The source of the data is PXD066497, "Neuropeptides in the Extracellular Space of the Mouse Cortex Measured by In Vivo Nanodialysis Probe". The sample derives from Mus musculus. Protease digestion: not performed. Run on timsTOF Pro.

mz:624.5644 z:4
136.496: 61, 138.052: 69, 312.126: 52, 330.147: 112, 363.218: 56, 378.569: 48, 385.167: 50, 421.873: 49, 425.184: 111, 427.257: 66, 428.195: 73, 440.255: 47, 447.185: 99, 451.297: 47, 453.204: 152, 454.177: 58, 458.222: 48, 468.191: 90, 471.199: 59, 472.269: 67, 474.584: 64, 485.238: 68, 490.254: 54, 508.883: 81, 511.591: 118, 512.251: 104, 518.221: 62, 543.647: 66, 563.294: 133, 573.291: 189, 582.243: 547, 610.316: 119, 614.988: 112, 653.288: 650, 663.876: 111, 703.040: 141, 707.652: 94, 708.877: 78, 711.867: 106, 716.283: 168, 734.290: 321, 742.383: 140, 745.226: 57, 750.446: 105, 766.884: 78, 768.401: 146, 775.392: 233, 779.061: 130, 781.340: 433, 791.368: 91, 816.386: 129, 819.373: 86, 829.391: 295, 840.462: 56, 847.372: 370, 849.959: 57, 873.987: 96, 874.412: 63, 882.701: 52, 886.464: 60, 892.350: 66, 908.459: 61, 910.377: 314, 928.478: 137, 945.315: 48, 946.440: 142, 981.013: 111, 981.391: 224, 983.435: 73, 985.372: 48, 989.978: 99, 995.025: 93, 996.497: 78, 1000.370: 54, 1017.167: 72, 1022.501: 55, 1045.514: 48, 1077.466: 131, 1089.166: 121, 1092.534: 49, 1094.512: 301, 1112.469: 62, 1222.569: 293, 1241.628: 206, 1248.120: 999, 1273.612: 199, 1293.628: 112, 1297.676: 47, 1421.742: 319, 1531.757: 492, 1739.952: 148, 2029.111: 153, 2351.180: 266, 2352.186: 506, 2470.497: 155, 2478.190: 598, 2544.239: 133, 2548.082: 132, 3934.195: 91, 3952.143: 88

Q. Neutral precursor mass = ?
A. 2494.228 Da. Working: subtract the proton mass 1.00728 from the m/z, then multiply by 4.

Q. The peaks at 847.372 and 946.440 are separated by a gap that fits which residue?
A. Taking the difference yields 99.068, in agreement with valine (V), residue mass 99.068.

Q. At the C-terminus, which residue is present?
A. Aspartate, symbol D.

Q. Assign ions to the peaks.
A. 453.20 y3 +RYD, 582.24 y4 +E, 653.29 y5 +A, 781.34 y6 +Q, 910.38 y7 +E, 1094.51 y9 +LA, 1222.57 y10 +K, 1293.63 y11 +A, 1421.74 y12 +K, 474.58 y12+++, 775.39 y13++ +Q, 2352.19 y20, 518.22 b4, 734.29 b6 +SE, 847.37 b7 +L, 946.44 b8 +V, 1273.61 b11 +QKA, 614.99 b16+++, 447.19 y7-NH3++, 1077.47 y9-NH3, 1531.76 y13-H2O, 766.88 y13-NH3++, 981.01 y17-NH3++, 716.28 b6-H2O, 485.24 QAER internal

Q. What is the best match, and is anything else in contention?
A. (ac)-TMDKSELVQKAKLAEQAERYD
Chance of being right: 99%

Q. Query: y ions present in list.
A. y3, y4, y5, y6, y7, y9, y10, y11, y12, y13 and y20.

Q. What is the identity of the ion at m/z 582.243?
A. The peak at m/z 582.243 is the ion y4, which here means the last 4 residues (ERYD), charge 1+.

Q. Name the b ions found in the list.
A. b4, b6, b7, b8, b11 and b16.